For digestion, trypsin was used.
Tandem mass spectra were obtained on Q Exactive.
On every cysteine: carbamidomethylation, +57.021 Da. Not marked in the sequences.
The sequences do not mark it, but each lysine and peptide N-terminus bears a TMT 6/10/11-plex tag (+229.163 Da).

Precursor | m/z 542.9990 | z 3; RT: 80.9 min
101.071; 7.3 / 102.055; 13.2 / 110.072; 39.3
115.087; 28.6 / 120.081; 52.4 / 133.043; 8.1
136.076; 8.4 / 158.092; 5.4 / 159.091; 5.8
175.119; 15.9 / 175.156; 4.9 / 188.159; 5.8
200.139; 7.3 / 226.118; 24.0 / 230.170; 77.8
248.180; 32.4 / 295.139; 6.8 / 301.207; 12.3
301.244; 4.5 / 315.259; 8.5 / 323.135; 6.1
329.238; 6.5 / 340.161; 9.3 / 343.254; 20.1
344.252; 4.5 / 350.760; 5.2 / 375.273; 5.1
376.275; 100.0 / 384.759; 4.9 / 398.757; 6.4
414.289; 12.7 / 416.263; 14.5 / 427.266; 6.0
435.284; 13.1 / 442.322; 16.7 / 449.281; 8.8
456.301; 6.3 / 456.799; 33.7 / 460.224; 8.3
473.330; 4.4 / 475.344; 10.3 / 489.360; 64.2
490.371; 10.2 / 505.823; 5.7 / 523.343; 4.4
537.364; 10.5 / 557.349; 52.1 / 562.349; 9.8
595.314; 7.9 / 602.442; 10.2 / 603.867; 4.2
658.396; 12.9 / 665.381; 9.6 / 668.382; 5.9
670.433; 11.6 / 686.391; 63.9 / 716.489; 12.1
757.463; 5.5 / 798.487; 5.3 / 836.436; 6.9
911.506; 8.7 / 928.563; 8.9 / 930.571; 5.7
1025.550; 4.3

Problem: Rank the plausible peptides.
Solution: LVDEPQNLIK (99%)

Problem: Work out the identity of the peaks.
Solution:
y(1): 376.275
y(2): 489.360
y(3): 602.442
y(4): 716.489
b(1): 343.254
b(2): 442.322
b(3): 557.349
b(4): 686.391
b(6): 911.506
b(7): 1025.550
b(4)-H2O: 668.382
a(1): 315.259
a(4): 658.396
PQN internal: 340.161
immonium Q: 101.071
immonium E: 102.055
intact tag: 230.170

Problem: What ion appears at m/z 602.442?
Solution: mz=602.442; ion=y(3); description=the last 3 residues (LIK), charge 1+